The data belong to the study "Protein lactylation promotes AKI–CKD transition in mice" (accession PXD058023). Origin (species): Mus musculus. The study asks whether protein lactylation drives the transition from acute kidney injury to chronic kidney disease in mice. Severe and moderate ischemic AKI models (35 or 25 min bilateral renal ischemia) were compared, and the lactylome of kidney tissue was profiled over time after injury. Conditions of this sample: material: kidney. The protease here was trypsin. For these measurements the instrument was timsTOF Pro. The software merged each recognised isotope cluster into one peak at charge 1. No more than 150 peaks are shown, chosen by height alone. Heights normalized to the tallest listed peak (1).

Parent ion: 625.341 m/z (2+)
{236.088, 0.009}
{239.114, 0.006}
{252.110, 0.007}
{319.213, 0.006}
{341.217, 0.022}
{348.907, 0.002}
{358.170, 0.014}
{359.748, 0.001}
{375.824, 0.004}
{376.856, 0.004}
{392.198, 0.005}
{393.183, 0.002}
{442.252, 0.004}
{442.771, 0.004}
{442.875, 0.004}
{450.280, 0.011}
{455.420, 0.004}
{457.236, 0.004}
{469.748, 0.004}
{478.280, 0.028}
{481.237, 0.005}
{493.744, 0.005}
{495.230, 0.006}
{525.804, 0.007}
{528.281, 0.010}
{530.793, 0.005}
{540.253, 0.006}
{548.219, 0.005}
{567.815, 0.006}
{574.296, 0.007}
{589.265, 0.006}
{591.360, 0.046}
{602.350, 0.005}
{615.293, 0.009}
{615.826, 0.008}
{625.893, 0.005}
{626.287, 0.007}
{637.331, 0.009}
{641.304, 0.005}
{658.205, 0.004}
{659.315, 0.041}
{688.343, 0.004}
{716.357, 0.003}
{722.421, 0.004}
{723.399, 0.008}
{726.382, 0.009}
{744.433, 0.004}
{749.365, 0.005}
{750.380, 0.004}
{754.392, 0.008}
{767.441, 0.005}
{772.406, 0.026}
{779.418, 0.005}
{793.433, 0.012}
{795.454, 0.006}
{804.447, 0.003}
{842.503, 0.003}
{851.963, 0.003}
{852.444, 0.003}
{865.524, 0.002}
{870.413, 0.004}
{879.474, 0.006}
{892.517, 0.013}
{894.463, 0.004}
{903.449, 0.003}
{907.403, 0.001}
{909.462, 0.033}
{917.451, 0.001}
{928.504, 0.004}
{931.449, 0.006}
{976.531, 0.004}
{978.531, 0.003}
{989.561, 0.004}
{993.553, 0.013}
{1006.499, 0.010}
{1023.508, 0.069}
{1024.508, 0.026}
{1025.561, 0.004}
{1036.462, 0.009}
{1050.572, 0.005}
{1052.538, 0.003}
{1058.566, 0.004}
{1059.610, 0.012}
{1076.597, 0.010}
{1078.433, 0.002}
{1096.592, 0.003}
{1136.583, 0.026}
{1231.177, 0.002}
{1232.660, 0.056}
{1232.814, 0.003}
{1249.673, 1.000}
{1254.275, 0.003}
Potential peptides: {"ILNHIMAVTTH": "99%"}
Elemental formula: C55H92N16O15S
Explained intensity: 78%
Cleavages seen: 9 of 10
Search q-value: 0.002
Taxon: Mus musculus
Measured neutral mass: 1248.667 Da
Ions assigned:
239.114 y2-H2O
341.217 b3
358.170 y3
450.280 a4
457.236 y4
478.280 b4
528.281 y5
591.360 b5
641.304 y6-H2O
659.315 y6
754.392 y7-H2O
772.406 y7
793.433 b7
892.517 b8
909.462 y8
976.531 b9-NH3
993.553 b9
1023.508 y9
1024.508 y9 13C
1076.597 b10-H2O
1136.583 y10
1249.673 prec